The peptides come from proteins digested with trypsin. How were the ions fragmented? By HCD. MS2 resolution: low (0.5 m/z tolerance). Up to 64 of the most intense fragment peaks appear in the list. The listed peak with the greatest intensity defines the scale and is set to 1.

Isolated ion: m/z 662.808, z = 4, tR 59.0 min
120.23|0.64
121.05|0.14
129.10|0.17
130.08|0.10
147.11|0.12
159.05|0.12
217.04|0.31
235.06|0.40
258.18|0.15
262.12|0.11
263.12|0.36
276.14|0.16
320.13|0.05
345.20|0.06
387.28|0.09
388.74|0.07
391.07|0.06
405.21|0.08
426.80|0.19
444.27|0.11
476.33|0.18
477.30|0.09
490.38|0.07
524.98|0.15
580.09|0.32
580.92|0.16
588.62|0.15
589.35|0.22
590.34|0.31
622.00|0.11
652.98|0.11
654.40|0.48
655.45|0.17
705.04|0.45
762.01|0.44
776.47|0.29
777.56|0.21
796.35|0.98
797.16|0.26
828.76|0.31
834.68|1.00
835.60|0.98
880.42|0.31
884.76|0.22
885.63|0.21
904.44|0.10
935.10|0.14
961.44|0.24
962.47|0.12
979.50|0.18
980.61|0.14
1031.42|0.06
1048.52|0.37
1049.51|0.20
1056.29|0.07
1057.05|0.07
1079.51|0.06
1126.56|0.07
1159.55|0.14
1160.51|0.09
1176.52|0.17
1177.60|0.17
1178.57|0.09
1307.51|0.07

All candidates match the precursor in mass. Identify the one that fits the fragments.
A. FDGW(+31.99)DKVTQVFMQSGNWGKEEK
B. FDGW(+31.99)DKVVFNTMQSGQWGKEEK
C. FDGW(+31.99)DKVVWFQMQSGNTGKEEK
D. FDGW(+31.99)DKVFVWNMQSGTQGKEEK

Selected: B, FDGW(+31.99)DKVVFNTMQSGQWGKEEK.

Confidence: 85%
Fragment matches:
120.23 Imm-F
129.10 y1-H2O
147.11 y1
159.05 Imm-W
235.06 a2
258.18 y2-H2O
263.12 b2
276.14 y2
320.13 b3
387.28 y3-H2O
388.74 y6²⁺
391.07 b6²⁺
405.21 y3
490.38 b8²⁺
524.98 y9²⁺
590.34 y5
654.40 y11²⁺
705.04 y12²⁺
762.01 y13²⁺
776.47 y6
796.35 y20³⁺
834.68 y21³⁺ or b21³⁺
880.42 b7
884.76 y15²⁺
904.44 y7
961.44 y8 or b8-H2O
979.50 b8
980.61 b8 M+1
1031.42 y9-NH3
1048.52 y9
1049.51 y9 M+1
1056.29 y18²⁺
1126.56 b9
1159.55 y10-NH3
1160.51 y10-NH3 M+1
1176.52 y10
1307.51 y11